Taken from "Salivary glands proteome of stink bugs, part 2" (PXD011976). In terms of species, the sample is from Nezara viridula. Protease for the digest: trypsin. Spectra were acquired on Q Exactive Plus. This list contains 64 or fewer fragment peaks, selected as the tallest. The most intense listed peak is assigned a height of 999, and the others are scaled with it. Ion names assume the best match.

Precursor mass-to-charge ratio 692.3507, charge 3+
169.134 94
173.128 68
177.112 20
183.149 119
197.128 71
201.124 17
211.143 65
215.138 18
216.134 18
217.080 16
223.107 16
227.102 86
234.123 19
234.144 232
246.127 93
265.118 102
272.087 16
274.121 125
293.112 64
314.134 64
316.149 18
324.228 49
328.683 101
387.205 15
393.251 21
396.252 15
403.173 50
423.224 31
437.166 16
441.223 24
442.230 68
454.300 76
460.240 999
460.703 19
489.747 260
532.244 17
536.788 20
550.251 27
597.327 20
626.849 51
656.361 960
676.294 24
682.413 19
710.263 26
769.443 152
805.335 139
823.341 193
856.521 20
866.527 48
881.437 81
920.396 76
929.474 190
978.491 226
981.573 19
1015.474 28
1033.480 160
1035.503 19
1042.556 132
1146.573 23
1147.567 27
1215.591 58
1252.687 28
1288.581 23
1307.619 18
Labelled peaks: int PV-CO (169.134); a_2 (173.128); int PI-CO (183.149); int PV (197.128); b_2 (201.124); int PI (211.143); y_2-H2O (216.134); int SE (217.080); int EP (227.102); y_2 (234.144); int LC[+57.0215]-CO (246.127); int LC[+57.0215] (274.121); int SEP (314.134); b_3 (316.149); int PIL (324.228); y_6²⁺ (328.683); int ILC[+57.0215] (387.205); int PVPE (423.224); int SDSF (437.166); y_4-H2O (442.230); y_4 (460.240); b_5-H2O (532.244); b_5 (550.251); y_11²⁺ (626.849); y_6 (656.361); b_7-H2O (676.294); y_7 (769.443); b_8-H2O (805.335); b_8 (823.341); b_9 (920.396); y_8 (929.474); b_10-H2O (1015.474); b_10 (1033.480); y_9 (1042.556); b_11 (1146.573); b_11 13C (1147.567); y_11 (1252.687); b_12-H2O (1288.581)
Peptide: ISDSFGSEPILC[+57.0215]IPVPESK - firm, 99%
PTMs: carbamidomethylation on C12
Molecular formula: C92H147N21O31S
Error: +0.5 ppm
Matched intensity: 78%
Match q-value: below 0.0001
Protein's organism: Nezara viridula
Precursor neutral mass: 2074.030 Da
Order taken from the database: I1-S2, S4-F5, G6-E8, P14-V15, P16-E17, S18-K19